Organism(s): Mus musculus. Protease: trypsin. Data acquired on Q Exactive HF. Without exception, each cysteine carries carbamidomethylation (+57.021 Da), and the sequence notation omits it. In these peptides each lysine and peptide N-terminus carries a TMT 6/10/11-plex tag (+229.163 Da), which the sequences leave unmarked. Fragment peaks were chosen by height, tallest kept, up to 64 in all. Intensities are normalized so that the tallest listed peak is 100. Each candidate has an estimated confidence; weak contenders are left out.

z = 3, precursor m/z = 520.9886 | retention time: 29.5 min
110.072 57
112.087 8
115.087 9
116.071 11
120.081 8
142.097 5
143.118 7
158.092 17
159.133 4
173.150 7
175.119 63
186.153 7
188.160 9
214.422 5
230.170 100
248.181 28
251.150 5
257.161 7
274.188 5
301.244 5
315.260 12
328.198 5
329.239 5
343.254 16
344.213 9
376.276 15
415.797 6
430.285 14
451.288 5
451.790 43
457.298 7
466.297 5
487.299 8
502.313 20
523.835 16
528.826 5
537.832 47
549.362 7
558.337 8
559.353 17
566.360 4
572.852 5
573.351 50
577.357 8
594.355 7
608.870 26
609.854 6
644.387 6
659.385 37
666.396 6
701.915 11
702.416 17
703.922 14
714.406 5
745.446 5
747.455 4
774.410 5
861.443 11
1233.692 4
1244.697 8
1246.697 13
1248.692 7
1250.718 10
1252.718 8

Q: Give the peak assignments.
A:
* 230.170 = tag ion
* 175.119 = y1
* 573.351 = b7++
* 537.832 = b6++
* 451.790 = b4++
* 659.385 = y7
* 608.870 = b8++
* 502.313 = b5++
* 158.092 = y1-NH3
* 343.254 = b1
* 315.260 = a1
* 861.443 = y9
* 558.337 = y6
* 112.087 = Imm-R-NH3
* 487.299 = y5
* 257.161 = y2-NH3
* 609.854 = y10++
* 644.387 = b9++
* 328.198 = y3-NH3
* 274.188 = y2
* 528.826 = b6-H2O++
* 774.410 = y8

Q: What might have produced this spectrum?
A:
1) LKSDTAAAAVR (near certain, 99%)

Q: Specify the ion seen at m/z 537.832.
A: The signal at m/z 537.832 corresponds to b6++, namely the first 6 residues (LKSDTA), charge 2+.

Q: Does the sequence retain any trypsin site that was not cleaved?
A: 1, on the C-terminal side of K2.

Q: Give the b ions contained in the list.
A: b1, b4, b5, b6, b7, b8 and b9.

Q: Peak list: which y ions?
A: y1, y2, y5, y6, y7, y8, y9 and y10.